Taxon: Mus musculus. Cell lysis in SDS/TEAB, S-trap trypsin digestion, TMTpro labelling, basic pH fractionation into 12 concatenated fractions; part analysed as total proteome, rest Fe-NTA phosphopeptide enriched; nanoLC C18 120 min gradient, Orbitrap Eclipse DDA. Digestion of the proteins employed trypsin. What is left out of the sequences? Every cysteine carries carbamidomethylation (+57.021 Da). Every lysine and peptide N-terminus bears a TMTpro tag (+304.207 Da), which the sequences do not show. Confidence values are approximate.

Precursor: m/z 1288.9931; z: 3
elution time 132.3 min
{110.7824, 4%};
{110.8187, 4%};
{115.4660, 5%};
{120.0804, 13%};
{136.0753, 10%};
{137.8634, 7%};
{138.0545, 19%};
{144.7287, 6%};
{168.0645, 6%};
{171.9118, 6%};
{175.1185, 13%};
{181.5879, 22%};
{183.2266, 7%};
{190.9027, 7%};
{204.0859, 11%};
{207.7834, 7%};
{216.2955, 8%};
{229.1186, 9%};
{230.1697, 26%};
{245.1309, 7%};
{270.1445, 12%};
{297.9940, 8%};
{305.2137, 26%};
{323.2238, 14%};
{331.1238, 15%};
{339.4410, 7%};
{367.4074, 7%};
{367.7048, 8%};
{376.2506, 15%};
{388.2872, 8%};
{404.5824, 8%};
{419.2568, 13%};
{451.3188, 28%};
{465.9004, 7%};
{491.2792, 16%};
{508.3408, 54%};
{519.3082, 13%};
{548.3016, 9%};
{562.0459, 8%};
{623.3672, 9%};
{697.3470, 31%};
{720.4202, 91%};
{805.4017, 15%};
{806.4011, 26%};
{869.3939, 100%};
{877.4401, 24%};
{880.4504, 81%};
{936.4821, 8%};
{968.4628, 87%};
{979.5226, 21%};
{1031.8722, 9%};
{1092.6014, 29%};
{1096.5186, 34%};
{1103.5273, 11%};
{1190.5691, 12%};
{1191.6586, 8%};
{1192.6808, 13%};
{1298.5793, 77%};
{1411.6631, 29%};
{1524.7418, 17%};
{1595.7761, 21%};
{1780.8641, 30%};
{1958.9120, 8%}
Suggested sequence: NYDGDVQSDILAQGFGSLGLMTSVLVCPDGK
Confidence: 0.99
Mods: only the fixed ones; Monoisotopic mass: 3863.9571 Da; Matched intensity: 66%; Cleavages seen: 17 of 30; Protein match: Isocitrate dehydrogenase [NADP], mitochondrial (Idh2, P54071); Taxon: Mus musculus; Neutral mass: 3863.957 Da
Peak annotations: [(120.08, "imm. F"), (136.08, "imm. Y"), (229.12, "DI internal"), (245.13, "LM internal"), (305.21, "cleaved tag"), (331.12, "QSD internal"), (419.26, "b1+"), (451.32, "y1+"), (508.34, "y2+"), (623.37, "y3+"), (697.35, "b3+"), (720.42, "y4+"), (869.39, "b5+"), (880.45, "y5+"), (968.46, "b6+"), (979.52, "y6+"), (1092.60, "y7+"), (1096.52, "b7+"), (1298.58, "b9+"), (1411.66, "b10+"), (1524.74, "b11+"), (1595.78, "b12+"), (1780.86, "b14+")]